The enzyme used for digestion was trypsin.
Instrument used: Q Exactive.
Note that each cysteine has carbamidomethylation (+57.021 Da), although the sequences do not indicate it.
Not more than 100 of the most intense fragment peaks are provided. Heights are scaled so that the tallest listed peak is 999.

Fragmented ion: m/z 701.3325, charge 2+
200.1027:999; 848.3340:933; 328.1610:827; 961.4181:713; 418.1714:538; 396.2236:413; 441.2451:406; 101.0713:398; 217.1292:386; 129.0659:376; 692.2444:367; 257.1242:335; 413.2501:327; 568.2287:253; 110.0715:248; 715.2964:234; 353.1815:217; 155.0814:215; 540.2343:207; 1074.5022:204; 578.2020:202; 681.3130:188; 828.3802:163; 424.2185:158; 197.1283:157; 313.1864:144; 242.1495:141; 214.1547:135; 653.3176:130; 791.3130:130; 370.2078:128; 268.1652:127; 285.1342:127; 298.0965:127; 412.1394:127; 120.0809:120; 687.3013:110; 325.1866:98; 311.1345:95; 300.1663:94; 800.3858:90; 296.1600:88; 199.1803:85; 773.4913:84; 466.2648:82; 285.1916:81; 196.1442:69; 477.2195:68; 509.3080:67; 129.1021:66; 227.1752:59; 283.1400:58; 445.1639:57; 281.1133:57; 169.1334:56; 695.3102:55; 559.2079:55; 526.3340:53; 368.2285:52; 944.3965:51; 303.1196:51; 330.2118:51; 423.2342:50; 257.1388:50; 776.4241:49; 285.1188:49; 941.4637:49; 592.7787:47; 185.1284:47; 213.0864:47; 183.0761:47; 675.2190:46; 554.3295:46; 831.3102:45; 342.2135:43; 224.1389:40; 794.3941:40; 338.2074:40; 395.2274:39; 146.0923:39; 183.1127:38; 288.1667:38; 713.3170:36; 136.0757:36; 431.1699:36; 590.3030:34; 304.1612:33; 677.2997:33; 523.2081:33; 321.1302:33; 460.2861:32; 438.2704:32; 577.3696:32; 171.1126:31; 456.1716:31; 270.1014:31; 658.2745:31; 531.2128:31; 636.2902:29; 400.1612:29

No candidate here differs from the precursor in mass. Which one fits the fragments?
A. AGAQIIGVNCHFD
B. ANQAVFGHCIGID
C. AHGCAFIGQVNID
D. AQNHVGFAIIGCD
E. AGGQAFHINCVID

The answer is AGAQIIGVNCHFD, option A. Ion matches (b and y): 13 for A, 0 for B, 0 for C, 1 for D and 1 for E.

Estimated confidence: very high
Assigned peaks:
b3	200.1027
y7	848.3340
b4	328.1610
y8	961.4181
y3	418.1714
b5	441.2451
a2	101.0713
b2	129.0659
y5	692.2444
internal GAQ	257.1242
a5	413.2501
immonium H	110.0715
y9	1074.5022
y4	578.2020
b5-NH3	424.2185
internal AQI	313.1864
internal QI	242.1495
internal QI-CO	214.1547
y6	791.3130
internal GAQI	370.2078
internal HF	285.1342
internal CH	298.0965
internal NCH	412.1394
immonium F	120.0809
b4-NH3	311.1345
a4	300.1663
internal II-CO	199.1803
internal II	227.1752
internal CHF	445.1639
y2	281.1133
internal NCHF	559.2079
a6	526.3340
y8-NH3	944.3965
b5-H2O	423.2342
internal HF-CO	257.1388
y10-H2O^2	592.7787
y5-NH3	675.2190
b6	554.3295
y7-NH3	831.3102
internal GVNC	431.1699
internal IG	171.1126
internal CH-CO	270.1014
y3-H2O	400.1612